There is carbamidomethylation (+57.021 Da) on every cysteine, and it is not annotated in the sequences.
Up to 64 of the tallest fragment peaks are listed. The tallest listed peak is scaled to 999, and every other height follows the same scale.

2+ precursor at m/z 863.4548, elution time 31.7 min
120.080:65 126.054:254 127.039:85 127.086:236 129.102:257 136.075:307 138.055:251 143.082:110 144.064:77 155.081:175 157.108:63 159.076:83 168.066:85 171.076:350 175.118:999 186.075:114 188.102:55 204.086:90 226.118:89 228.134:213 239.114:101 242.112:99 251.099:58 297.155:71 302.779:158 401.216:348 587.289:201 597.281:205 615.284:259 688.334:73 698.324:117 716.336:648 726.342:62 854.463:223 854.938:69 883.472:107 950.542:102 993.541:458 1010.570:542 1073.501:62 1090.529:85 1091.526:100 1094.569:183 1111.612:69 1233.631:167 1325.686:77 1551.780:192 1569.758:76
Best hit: GGIYSHTPVSLGRPER
Certainty: highly likely, 90%
Modifications: none
Molecular formula: C75H120N24O23
Error: -0.4 ppm
Cleavages seen: 5 of 15
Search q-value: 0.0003
Protein's organism: Homo sapiens
Assigned peaks:
175.118,y1
401.216,y3
1010.570,y9
1111.612,y10
228.134,b3
615.284,b6
716.336,b7
1325.686,b13
1551.780,b15
157.108,y1-H2O
993.541,y9-NH3
597.281,b6-H2O
698.324,b7-H2O
1094.569,b11-H2O
587.289,a6
688.334,a7
854.463,parent-H2O^2+
854.938,parent-NH3^2+
239.114,HT internal
251.099,YS internal
136.075,Imm-Y

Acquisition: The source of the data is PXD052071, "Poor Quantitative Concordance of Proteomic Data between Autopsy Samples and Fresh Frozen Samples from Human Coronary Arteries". Sample from Homo sapiens. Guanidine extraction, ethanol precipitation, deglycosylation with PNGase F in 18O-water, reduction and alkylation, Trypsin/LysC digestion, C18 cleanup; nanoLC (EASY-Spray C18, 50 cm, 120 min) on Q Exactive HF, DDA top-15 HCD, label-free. The digestion used trypsin. Tandem mass spectra were obtained on Q Exactive HF by means of HCD fragmentation.